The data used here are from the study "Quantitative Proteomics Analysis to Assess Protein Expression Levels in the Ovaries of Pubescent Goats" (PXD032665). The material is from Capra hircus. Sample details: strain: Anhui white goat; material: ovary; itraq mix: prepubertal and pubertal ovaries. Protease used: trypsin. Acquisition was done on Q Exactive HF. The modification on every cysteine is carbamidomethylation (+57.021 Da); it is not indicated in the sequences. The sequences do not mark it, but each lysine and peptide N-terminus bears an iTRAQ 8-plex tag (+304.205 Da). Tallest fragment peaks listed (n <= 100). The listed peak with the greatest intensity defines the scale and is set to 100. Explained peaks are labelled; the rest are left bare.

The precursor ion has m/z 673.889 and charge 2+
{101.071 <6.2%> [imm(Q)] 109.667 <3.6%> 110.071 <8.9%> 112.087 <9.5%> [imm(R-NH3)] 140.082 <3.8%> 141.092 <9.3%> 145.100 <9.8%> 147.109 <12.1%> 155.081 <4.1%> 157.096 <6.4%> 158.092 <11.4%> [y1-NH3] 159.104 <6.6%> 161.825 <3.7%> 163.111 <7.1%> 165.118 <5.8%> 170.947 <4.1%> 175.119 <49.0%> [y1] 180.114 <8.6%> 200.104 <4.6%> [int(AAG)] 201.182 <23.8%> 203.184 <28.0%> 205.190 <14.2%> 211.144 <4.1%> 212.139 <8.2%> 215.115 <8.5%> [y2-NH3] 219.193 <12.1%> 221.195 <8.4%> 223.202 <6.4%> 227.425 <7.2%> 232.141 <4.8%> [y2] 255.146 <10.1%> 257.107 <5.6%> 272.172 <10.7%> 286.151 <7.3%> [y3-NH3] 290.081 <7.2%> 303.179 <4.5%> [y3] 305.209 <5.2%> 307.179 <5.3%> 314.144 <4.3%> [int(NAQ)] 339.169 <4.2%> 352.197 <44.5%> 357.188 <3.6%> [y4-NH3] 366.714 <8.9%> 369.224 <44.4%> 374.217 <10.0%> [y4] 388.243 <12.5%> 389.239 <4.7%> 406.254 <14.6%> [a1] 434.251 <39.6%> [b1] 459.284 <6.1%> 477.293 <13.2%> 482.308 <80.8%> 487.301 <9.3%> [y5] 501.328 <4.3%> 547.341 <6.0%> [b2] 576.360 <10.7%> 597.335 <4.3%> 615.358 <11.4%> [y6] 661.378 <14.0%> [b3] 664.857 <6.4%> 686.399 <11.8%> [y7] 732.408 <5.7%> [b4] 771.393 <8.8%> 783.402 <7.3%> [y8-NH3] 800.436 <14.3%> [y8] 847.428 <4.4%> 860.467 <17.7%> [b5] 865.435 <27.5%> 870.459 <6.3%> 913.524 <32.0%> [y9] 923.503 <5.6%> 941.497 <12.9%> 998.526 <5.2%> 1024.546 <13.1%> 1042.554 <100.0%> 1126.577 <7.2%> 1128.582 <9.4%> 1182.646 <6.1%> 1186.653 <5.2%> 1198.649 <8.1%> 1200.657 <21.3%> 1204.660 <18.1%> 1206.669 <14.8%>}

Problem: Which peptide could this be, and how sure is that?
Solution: ELNAQIAAGR
ID confidence: 99%

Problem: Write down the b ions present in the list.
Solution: b1, b2, b3, b4 and b5.

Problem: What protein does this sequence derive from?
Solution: ATP binding cassette subfamily F member 3 (ABCF3, A0A452F523), residues 270 to 279; it is shared, with other genes numbering 1.

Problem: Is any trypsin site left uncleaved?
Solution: Missed sites: 0.

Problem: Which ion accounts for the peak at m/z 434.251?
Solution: The signal at m/z 434.251 corresponds to b1, namely the first residue (E), charge 1+.